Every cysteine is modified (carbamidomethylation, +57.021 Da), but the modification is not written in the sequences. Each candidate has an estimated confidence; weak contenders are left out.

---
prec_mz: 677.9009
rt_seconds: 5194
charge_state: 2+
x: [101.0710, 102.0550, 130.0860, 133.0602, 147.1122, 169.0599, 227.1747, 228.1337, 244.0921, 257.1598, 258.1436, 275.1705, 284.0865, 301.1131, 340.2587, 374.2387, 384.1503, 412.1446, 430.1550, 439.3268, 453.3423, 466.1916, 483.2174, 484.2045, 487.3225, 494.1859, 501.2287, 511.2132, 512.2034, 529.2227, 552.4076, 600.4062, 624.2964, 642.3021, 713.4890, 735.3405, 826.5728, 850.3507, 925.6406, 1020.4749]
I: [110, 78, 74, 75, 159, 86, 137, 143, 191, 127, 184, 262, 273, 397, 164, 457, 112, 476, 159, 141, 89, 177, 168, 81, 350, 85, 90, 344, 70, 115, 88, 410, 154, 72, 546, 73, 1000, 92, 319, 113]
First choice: EGDQVLLLIVQK
ID confidence: secure, 99%
Molecular formula: C61H107N15O19 | Matched intensity: 86% | Cleavages seen: 8 of 11 | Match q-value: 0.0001
Peak labels: 147.1122 [y1]; 275.1705 [y2]; 374.2387 [y3]; 487.3225 [y4]; 600.4062 [y5]; 713.4890 [y6]; 826.5728 [y7]; 925.6406 [y8]; 430.1550 [b4]; 529.2227 [b5]; 642.3021 [b6]; 130.0860 [y1-NH3]; 257.1598 [y2-H2O]; 258.1436 [y2-NH3]; 169.0599 [b2-H2O]; 284.0865 [b3-H2O]; 412.1446 [b4-H2O]; 511.2132 [b5-H2O]; 624.2964 [b6-H2O]; 102.0550 [a1]; 501.2287 [a5]; 227.1747 [internal LL]; 228.1337 [internal QV]; 244.0921 [internal DQ]; 301.1131 [internal GDQ]; 340.2587 [internal LLL]; 439.3268 [internal VLLL]; 453.3423 [internal LLLI]; 101.0710 [immonium Q]

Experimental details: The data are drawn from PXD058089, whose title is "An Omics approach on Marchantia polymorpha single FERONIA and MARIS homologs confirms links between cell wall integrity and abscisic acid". The sample derives from Marchantia polymorpha. Recorded for this sample: run type: fraction series; material: thallus with rhizoids; pooled conditions: Tak-1, Tak-2, Mpfer-1, Mpmri-1; extract: strong cation exchange fractionation; fraction: SCX fraction 6. Digestion protease: trypsin. The fragmentation method was HCD, and the measurements were made on Q Exactive Plus.